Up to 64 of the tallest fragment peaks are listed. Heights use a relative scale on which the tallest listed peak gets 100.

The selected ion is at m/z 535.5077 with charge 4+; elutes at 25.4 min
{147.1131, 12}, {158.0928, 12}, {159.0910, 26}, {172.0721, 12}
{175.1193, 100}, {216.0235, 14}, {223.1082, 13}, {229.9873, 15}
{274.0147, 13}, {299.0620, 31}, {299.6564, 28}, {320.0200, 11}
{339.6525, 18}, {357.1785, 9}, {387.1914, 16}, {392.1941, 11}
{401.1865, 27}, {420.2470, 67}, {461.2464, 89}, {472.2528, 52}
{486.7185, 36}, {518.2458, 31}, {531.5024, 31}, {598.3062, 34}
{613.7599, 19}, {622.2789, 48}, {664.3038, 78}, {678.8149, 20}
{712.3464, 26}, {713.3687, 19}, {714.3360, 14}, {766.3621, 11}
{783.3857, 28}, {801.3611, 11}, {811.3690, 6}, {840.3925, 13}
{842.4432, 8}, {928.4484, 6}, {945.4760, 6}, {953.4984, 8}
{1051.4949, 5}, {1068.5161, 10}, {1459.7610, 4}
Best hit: RSYEQHNGVDGLANHGQTR
Estimated confidence: 99%
Modified residues: none | Elemental formula: C87H135N33O31 | Theoretical neutral mass: 2138.0002 Da | Matched intensity: 61% | Protein: Metastasis associated 1 (Mta1, E9PX23) | Location: 583-601 | Taxon: Mus musculus | Precursor neutral mass: 2138.002 Da
Identified fragments: 175.1193: y1, 461.2464: y4, 664.3038: b5, 622.2789: b11 2+, 486.7185: b8 2+, 598.3062: y5, 783.3857: y7, 299.6564: y5 2+, 401.1865: b6 2+, 712.3464: y6, 678.8149: b12 2+, 613.7599: b11-NH3 2+, 714.3360: b13 2+, 172.0721: internal NG, 158.0928: y1-NH3, 766.3621: y7-NH3, 392.1941: y7 2+, 801.3611: b6, 1068.5161: y10, 357.1785: internal DGLA, 953.4984: y9, 1051.4949: y10-NH3

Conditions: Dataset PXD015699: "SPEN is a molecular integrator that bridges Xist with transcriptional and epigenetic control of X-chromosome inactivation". The sample originates from Mus musculus. Conditions of this sample: material: nuclear extract; extract: GFP-trap immunoprecipitate. The peptides come from proteins digested with trypsin. Instrument: Q Exactive HF-X (fragmentation by HCD).